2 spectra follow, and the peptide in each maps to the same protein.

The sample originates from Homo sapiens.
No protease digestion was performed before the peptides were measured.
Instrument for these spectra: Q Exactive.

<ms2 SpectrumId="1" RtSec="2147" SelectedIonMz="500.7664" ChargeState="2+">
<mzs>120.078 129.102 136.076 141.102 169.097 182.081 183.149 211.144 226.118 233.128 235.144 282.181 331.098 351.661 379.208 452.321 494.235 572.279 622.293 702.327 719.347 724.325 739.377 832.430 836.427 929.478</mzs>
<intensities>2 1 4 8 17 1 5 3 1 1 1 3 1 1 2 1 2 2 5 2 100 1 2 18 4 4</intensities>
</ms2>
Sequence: APLPQDRGF, firm
Peak annotations:
y6 719.347
y7 832.430
b2 169.097
a2 141.102
int(PL-CO) 183.149
y5 622.293
y8 929.478
int(PL) 211.144
b3 282.181
immonium F 120.078
y3 379.208
y4 494.235
y6-NH3 702.327
y6-NH3 2+ 351.661
int(PQ) 226.118

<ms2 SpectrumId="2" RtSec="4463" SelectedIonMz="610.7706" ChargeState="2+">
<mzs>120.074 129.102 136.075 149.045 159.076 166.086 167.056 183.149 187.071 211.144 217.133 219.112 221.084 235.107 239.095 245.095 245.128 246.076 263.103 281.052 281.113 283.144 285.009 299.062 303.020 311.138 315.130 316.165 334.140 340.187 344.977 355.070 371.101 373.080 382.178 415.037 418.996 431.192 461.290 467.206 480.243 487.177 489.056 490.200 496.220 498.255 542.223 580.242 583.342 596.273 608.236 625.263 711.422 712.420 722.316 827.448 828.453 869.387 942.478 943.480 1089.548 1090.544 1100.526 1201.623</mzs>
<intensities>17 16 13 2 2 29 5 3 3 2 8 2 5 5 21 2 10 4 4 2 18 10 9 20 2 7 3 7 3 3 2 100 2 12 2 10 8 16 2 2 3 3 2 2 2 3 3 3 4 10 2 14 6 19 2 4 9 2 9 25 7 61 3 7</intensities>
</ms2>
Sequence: YFANEPFADF, firm
Peak annotations:
y1 166.086
y2 281.113
b5 625.263
immonium Y 136.075
a2 283.144
y5 596.273
b2 311.138
y2-H2O 263.103
y3-H2O 334.140
b4 496.220
b6 722.316
b7 869.387
b3 382.178
b5-NH3 608.236

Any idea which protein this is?
Sortilin-related receptor (SORL1, Q92673).